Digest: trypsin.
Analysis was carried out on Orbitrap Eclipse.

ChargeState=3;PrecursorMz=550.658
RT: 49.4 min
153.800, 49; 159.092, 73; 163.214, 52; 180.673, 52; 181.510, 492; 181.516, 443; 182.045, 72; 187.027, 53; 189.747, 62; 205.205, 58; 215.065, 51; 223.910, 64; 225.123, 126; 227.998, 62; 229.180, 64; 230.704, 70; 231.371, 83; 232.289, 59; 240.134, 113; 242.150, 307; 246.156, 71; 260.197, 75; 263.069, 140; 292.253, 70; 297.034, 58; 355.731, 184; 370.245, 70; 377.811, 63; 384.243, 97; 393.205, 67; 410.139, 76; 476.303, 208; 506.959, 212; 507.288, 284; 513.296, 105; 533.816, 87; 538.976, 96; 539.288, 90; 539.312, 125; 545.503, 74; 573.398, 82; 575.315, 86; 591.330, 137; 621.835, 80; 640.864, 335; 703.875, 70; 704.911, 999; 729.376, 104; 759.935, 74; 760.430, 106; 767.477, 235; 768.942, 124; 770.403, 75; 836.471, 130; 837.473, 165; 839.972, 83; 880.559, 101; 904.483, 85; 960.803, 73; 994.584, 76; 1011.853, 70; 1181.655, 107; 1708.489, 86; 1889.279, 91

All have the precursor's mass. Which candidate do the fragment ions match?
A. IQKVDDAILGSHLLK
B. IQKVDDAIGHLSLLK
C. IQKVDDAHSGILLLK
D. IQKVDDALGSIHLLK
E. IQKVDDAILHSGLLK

IQKVDDAIGHLSLLK, listed as B.

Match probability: 0.99
Explained peaks:
| m/z | ion |
|---|---|
| 704.911 | y13(2+) |
| 640.864 | y12(2+) |
| 242.150 | b2 |
| 767.477 | y7 |
| 476.303 | y9(2+) |
| 355.731 | y6(2+) |
| 591.330 | y11(2+) |
| 225.123 | b2-NH3 |
| 768.942 | y14(2+) |
| 1181.655 | y11 |
| 760.430 | y14-NH3(2+) |
| 880.559 | y8 |
| 384.243 | y7(2+) |
| 539.288 | b10(2+) |
| 533.816 | y10(2+) |
| 573.398 | y5 |
| 770.403 | b7 |
| 260.197 | y2 |
| 759.935 | y14-H2O(2+) |
| 370.245 | b3 |